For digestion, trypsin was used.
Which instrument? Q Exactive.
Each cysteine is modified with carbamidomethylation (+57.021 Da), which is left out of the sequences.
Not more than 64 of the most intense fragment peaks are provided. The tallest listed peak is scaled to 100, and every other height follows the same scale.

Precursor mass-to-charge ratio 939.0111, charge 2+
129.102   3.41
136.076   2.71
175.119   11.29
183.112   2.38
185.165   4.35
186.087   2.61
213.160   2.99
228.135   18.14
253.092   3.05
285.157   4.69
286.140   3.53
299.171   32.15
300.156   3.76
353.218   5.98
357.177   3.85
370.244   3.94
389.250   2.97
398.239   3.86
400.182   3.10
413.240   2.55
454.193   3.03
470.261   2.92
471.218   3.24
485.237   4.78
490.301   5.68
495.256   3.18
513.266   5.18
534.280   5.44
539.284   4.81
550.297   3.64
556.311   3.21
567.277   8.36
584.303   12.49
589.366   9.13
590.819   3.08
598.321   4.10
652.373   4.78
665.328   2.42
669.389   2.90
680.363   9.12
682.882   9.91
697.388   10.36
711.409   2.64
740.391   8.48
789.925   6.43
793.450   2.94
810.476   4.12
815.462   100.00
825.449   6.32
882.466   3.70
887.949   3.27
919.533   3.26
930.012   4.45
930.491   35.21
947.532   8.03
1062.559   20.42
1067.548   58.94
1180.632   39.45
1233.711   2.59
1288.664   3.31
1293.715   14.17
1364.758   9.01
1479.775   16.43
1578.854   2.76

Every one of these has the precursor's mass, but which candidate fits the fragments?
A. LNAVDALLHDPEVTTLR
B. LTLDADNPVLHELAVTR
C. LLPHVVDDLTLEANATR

A fits best. Matched fragment ions of the b and y series: 29 for A, 3 for B and 2 for C.

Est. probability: 0.99
Fragment annotation: {"y1": 175.119, "int NA": 186.087, "b2": 228.135, "int HD": 253.092, "int NAV": 285.157, "int AVD": 286.140, "b3": 299.171, "int DAL": 300.156, "int AVDA": 357.177, "a4": 370.244, "y3": 389.250, "b4": 398.239, "int NAVD": 400.182, "int DALL": 413.240, "y4": 490.301, "b5-H2O": 495.256, "b5": 513.266, "y9^2": 534.280, "a6": 556.311, "b6-NH3": 567.277, "b6": 584.303, "y5": 589.366, "y10^2": 590.819, "a7": 669.389, "b7-NH3": 680.363, "y12^2": 682.882, "b7": 697.388, "y13^2": 740.391, "y14^2": 789.925, "b8-NH3": 793.450, "b8": 810.476, "y7": 815.462, "y15^2": 825.449, "y16^2": 882.466, "a9": 919.533, "precursor-H2O^2": 930.012, "y8": 930.491, "b9": 947.532, "b10": 1062.559, "y9": 1067.548, "y10": 1180.632, "b12": 1288.664, "y11": 1293.715, "y12": 1364.758, "y13": 1479.775, "y14": 1578.854}